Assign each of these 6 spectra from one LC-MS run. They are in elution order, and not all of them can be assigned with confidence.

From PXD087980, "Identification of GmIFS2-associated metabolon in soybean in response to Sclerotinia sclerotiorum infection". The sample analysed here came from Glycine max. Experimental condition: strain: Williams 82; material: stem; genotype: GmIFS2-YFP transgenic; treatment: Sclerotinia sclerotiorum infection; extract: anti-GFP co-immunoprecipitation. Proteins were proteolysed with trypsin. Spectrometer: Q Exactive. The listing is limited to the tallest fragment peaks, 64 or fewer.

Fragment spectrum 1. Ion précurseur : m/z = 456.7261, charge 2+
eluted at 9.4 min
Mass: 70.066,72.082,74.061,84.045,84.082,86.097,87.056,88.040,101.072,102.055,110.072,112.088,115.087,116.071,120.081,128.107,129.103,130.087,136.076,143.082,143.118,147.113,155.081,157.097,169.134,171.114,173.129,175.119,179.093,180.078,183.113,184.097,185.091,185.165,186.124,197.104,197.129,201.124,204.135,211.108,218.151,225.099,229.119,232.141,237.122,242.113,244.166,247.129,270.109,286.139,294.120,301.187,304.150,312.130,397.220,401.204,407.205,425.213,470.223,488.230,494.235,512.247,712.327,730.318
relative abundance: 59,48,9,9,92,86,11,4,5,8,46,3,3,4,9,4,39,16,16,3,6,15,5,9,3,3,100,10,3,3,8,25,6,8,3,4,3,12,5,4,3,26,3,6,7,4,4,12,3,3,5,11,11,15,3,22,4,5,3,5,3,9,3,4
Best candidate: HSLSSPGDL, moderate; alternatively HSSLSPGDL, very low
Ion assignments for the first candidate: [(70.07, "Imm-P"), (86.10, "Imm-L/I"), (88.04, "Imm-D"), (110.07, "Imm-H"), (197.10, "a2+"), (225.10, "b2+"), (229.12, "y2-H2O+"), (242.11, "int SPG"), (247.13, "y2+"), (270.11, "int PGD"), (286.14, "y3-H2O+"), (304.15, "y3+"), (397.22, "a4+"), (401.20, "y4+"), (407.21, "b4-H2O+"), (425.21, "b4+"), (470.22, "y5-H2O+"), (494.24, "b5-H2O+"), (512.25, "b5+")]

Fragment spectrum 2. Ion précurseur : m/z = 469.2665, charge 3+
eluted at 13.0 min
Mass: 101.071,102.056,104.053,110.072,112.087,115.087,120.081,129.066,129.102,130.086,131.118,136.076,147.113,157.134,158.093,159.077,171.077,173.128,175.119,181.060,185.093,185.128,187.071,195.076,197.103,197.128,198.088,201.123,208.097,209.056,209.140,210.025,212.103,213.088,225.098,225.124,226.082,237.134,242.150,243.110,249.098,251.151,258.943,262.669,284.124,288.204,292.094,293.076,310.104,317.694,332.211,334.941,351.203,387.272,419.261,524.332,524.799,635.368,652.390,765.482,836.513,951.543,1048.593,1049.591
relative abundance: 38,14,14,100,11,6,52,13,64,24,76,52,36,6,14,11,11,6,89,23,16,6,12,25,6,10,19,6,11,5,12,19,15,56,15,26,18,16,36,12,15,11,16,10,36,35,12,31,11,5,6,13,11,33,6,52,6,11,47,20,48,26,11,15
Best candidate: IQNPDALQHVLR isolated at M+2, very high
PTMs: none
Chemical formula: C61H102N20O18
Calculated mass: 1402.7681 Da
Bonds covered: 10 of 11
Ion assignments: [(101.07, "Imm-Q"), (110.07, "Imm-H"), (112.09, "Imm-R-NH3"), (158.09, "y1-NH3+"), (175.12, "y1+"), (225.12, "b2-NH3+"), (242.15, "b2+"), (262.67, "y4++"), (284.12, "int PDA"), (288.20, "y2+"), (387.27, "y3+"), (524.33, "y4+"), (524.80, "y9++"), (635.37, "y5-NH3+"), (652.39, "y5+"), (765.48, "y6+"), (836.51, "y7+"), (951.54, "y8+"), (1048.59, "y9+"), (1049.59, "y9+ 13C")]

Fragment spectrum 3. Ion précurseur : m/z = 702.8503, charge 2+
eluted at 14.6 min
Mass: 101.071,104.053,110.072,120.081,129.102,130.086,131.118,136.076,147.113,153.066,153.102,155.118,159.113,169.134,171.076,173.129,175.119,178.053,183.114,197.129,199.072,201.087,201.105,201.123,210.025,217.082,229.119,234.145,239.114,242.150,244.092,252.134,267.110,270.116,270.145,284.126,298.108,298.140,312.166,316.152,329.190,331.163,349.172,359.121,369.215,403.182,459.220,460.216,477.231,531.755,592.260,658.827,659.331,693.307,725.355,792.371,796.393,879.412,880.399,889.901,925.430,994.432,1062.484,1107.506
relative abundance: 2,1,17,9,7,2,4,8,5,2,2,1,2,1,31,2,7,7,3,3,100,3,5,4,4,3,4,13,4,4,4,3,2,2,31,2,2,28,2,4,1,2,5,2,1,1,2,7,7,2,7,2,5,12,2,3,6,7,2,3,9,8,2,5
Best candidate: LQTHEATSFNTR, moderate
Ion assignments: [(101.07, "Imm-Q"), (110.07, "Imm-H"), (120.08, "Imm-F"), (175.12, "y1+"), (242.15, "b2+"), (531.76, "y9++"), (725.36, "y6+"), (796.39, "y7+"), (925.43, "y8+"), (1062.48, "y9+")]

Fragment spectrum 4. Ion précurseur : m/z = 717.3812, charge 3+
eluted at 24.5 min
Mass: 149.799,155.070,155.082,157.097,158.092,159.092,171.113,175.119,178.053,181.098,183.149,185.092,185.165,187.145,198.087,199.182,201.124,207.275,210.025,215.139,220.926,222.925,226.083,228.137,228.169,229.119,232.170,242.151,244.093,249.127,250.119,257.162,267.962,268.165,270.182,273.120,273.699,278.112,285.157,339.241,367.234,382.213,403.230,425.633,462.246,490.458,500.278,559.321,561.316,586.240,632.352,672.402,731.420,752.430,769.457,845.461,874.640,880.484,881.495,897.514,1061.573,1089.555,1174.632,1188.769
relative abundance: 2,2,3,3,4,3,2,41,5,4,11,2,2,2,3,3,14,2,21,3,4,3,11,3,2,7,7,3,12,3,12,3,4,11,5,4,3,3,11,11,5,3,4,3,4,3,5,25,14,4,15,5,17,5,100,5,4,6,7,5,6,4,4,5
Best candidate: GPLHGVAVNENYQPLGVIDR isolated at M+2, very high
PTMs: none
Chemical formula: C95H150N28O29
Calculated mass: 2147.1124 Da
Bonds covered: 14 of 19
Ion assignments: [(155.08, "b2+"), (157.10, "int GV"), (158.09, "y1-NH3+"), (171.11, "int VA"), (175.12, "y1+"), (201.12, "int ID-CO"), (226.08, "int NE-H2O"), (229.12, "int ID"), (244.09, "int NE"), (250.12, "int NY-CO"), (268.17, "b3+"), (270.18, "int VAV"), (273.12, "y2-NH3+"), (278.11, "int NY"), (285.16, "int AVN"), (367.23, "int PLGV"), (403.23, "y3+"), (462.25, "b5+"), (559.32, "y5+"), (561.32, "b6+"), (632.35, "b7+"), (672.40, "y6+"), (731.42, "b8+"), (752.43, "y7-NH3+"), (769.46, "y7+"), (845.46, "b9+"), (880.48, "y8-NH3+"), (881.50, "y8-NH3+ 13C"), (897.51, "y8+"), (1174.63, "y10+")]

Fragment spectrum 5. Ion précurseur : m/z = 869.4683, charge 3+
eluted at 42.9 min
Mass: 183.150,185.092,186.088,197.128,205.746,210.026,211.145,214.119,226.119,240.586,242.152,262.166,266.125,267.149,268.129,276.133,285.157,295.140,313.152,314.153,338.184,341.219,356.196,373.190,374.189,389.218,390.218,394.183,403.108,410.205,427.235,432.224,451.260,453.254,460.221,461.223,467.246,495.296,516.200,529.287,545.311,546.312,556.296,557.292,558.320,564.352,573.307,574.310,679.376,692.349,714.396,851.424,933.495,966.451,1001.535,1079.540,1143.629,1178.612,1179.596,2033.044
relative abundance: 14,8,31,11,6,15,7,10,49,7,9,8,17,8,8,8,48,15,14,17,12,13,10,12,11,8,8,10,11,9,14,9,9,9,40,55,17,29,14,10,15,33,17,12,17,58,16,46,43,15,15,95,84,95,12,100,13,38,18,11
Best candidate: AAVNALQHQPIVNAVIDGDDIIYR isolated at M+1, very high
PTMs: none
Chemical formula: C115H185N33O36
Calculated mass: 2604.3660 Da
Bonds covered: 13 of 23
Ion assignments: [(183.15, "int PI-CO"), (186.09, "int NA"), (211.15, "int PI"), (214.12, "int VN"), (226.12, "int QP"), (242.15, "b3+"), (266.13, "int QH"), (285.16, "int AVN"), (338.18, "y2+"), (356.20, "b4+"), (394.18, "int QHQ"), (403.11, "int DGDD"), (410.21, "b5-NH3+"), (427.24, "b5+"), (451.26, "y3+"), (467.25, "b9++"), (495.30, "int PIVNA"), (564.35, "y4+"), (679.38, "y5+"), (714.40, "b14++"), (851.42, "y7+"), (933.50, "b9+"), (966.45, "y8+"), (1079.54, "y9+"), (1143.63, "b11+"), (1178.61, "y10+")]

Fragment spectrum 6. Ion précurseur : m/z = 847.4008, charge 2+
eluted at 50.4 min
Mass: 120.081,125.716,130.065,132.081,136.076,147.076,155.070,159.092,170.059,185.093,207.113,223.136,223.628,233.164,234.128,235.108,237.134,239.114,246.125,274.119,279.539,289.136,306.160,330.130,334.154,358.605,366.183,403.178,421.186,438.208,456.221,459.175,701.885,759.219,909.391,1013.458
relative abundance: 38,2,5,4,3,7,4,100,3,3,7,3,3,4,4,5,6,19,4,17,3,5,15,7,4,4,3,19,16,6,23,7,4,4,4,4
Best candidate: FSWFIDDVEVHTAQ, moderate
Ion assignments: [(120.08, "Imm-F"), (147.08, "y1+"), (159.09, "Imm-W"), (207.11, "a2+"), (235.11, "b2+"), (237.13, "int VH"), (239.11, "int HT"), (246.13, "int SW-CO"), (274.12, "int SW"), (306.16, "int WF-CO"), (330.13, "int DDV"), (334.15, "int WF"), (403.18, "b3-H2O+"), (421.19, "b3+"), (438.21, "y4-H2O+"), (456.22, "y4+"), (459.18, "int DDVE"), (1013.46, "y9+")]